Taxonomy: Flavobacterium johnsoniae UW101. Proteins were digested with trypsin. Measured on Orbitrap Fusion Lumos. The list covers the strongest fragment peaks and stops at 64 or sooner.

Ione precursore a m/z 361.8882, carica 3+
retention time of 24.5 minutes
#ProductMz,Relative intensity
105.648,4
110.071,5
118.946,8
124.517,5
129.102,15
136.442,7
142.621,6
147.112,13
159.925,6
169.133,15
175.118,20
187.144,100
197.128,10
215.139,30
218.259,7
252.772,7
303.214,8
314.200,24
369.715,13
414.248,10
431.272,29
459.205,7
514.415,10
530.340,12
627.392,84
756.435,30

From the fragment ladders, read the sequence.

A neutral mass of 1082.643 Da follows from the precursor at m/z 361.8882 with charge 3+.

The y-ion series, read from the C-terminus, with a start of 19.018 (water plus a proton):
y1 175.118: +156.100 = R
y2 303.214: +128.096 = K
y3 431.272: +128.058 = Q
y4 530.340: +99.068 = V
y5 627.392: +97.052 = P
y6 756.435: +129.043 = E
Step from the last y ion to MH+: 327.22 = an unassigned stretch

The steps fix [gap 327.22]EPVQKR, where a mass stands for residues that they leave open.

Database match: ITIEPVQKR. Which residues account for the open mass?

ITI accounts for the 327.22 gap (calc. 327.216).
Peptide mass: 1082.645 Da (calculated).

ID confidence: 99%
Annotation: 187.14 = a2; 627.39 = y5; 756.44 = y6; 215.14 = b2; 431.27 = y3; 314.20 = y5^2+; 175.12 = y1; 369.72 = y6-H2O^2+; 530.34 = y4; 414.25 = y3-NH3; 197.13 = b2-H2O; 303.21 = y2